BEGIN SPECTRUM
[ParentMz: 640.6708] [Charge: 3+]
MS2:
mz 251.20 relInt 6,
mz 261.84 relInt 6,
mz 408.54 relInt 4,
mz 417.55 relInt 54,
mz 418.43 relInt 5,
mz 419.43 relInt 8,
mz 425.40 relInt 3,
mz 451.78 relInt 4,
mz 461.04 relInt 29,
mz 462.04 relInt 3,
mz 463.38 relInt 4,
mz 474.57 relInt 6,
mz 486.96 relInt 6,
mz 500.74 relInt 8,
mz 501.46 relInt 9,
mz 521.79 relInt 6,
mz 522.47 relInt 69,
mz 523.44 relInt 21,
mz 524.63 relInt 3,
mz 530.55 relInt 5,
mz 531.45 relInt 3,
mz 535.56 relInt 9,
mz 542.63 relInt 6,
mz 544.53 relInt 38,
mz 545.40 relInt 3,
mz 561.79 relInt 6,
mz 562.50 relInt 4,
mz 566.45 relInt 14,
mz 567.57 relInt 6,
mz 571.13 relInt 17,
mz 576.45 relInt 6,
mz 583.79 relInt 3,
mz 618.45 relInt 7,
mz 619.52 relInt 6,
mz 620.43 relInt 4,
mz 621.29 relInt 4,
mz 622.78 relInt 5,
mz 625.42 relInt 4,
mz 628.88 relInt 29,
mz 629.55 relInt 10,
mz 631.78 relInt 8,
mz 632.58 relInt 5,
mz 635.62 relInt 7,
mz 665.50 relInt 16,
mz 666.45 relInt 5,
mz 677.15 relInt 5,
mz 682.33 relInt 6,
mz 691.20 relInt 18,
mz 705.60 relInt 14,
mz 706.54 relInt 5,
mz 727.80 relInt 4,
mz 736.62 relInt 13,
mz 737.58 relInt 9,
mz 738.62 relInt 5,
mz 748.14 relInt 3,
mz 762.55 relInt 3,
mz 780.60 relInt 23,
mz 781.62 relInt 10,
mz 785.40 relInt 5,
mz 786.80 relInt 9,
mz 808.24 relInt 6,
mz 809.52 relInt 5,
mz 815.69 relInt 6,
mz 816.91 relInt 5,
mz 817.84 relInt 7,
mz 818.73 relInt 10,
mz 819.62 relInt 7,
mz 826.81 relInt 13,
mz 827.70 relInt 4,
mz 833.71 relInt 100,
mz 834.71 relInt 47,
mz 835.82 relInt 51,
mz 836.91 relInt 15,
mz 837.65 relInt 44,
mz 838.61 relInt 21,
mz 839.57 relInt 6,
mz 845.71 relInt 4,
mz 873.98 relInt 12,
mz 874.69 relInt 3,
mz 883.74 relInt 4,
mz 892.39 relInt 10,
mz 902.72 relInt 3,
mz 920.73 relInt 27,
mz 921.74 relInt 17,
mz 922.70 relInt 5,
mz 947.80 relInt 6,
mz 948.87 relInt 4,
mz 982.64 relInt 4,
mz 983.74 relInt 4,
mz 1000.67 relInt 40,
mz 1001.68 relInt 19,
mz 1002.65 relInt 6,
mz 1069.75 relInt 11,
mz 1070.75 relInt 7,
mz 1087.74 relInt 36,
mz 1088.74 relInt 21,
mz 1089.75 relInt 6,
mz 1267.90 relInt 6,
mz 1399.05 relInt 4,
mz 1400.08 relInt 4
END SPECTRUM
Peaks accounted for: [(833.71, "y7"), (522.47, "y4"), (417.55, "y7 2+"), (835.82, "y15 2+"), (834.71, "y7 13C"), (837.65, "b8"), (1000.67, "b9"), (544.53, "b10 2+"), (1087.74, "b10"), (461.04, "y8 2+"), (920.73, "y8"), (780.60, "b7"), (838.61, "b8 13C"), (523.44, "y4 13C"), (1088.74, "b10 13C"), (1001.68, "b9 13C"), (691.20, "b13-H2O 2+"), (571.13, "y10 2+"), (921.74, "y8 13C"), (665.50, "b6"), (566.45, "b5"), (736.62, "y6"), (826.81, "y15-H2O 2+"), (1069.75, "b10-H2O"), (781.62, "b7 13C"), (892.39, "y16 2+"), (535.56, "b10-H2O 2+"), (1070.75, "b10-H2O 13C"), (635.62, "y5"), (567.57, "b5 13C"), (542.63, "y9 2+"), (261.84, "y4 2+"), (815.69, "y7-H2O"), (666.45, "b6 13C"), (982.64, "b9-H2O"), (902.72, "y8-H2O"), (425.40, "y3"), (762.55, "b7-H2O")]
Interpretation: HLTDVVDGYSPTLPHLR [99%]
Theoretical neutral mass: 1918.9901 Da; Share of listed intensity explained: 69%; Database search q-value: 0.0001

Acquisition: The sample was sourced from Selaginella moellendorffii. Recorded for this sample: run type: fraction series; material: green tissue; extract: native protein extract, size exclusion chromatography; fraction: SEC fraction 20. Digestion enzyme: trypsin. Mass spectrometer: Orbitrap Fusion Lumos. Fragment m/z values are accurate only to about 0.5.